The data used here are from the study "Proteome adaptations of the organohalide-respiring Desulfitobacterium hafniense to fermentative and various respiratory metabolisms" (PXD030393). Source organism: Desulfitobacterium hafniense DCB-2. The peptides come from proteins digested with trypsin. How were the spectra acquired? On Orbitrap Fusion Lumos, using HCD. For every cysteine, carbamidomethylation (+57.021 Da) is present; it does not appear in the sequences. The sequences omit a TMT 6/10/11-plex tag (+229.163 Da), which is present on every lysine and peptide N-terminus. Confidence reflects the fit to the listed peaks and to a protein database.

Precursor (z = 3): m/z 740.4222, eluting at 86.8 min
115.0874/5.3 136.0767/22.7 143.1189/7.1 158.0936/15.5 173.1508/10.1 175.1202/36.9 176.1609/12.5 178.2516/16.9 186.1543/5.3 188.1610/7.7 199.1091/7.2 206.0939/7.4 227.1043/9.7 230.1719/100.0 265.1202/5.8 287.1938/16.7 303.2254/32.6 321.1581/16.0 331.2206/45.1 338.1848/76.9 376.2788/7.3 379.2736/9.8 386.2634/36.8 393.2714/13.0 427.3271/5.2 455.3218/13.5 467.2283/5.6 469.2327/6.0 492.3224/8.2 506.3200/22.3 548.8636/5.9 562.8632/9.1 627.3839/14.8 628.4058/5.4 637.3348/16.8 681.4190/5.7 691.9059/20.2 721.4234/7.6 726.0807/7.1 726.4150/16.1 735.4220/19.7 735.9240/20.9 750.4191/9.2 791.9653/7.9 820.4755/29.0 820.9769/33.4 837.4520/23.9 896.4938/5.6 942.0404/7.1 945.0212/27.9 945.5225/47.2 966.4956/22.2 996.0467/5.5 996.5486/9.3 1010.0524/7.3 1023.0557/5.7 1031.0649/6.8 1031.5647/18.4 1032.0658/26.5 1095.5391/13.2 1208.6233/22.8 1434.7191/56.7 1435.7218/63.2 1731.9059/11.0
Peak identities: {"y1 +R": 175.1202, "y2 +Y": 338.1848, "y3 +E": 467.2283, "y5 +GI": 637.3348, "y6 +L": 750.4191, "y7 +S": 837.4520, "y8 +E": 966.4956, "y9 +E": 1095.5391, "y10 +L": 1208.6233, "y12 +PE": 1434.7191, "y13++ +K": 896.4938, "y14++ +P": 945.0212, "b1 +T": 331.2206, "b3++ +PK": 393.2714, "b5++ +PE": 506.3200, "b6++ +L": 562.8632, "b7++ +E": 627.3839, "b8++ +E": 691.9059, "b9++ +S": 735.4220, "b10++ +L": 791.9653, "b11++ +G": 820.4755, "y1-NH3": 158.0936, "y2-NH3": 321.1581, "b9-H2O++": 726.4150, "a1": 303.2254, "internal PE-CO": 199.1091, "internal PE": 227.1043, "internal PK-CO": 427.3271, "internal PK": 455.3218, "internal PELE": 469.2327, "internal PKPE": 681.4190, "Imm-Y": 136.0767, "intact tag": 230.1719, "b9++ iso1": 735.9240, "b11++ iso1": 820.9769, "y14++ iso1": 945.5225, "y12 iso1": 1435.7218}
Likeliest peptide: TPKPELEESLGIEYR
Chance of being right: 0.99
Elemental formula: C94[13C]8H165N21[15N]2O31; Matched intensity: 77%; Cleavages seen: 13 of 14; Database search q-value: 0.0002; Source protein: Glyoxylate/hydroxypyruvate reductase B (Dhaf_2820, B8FXC5); Location: 185-199; Protein's organism: Desulfitobacterium hafniense; Neutral mass: 2218.245 Da; Order not fixed by the main ion series: P4-E5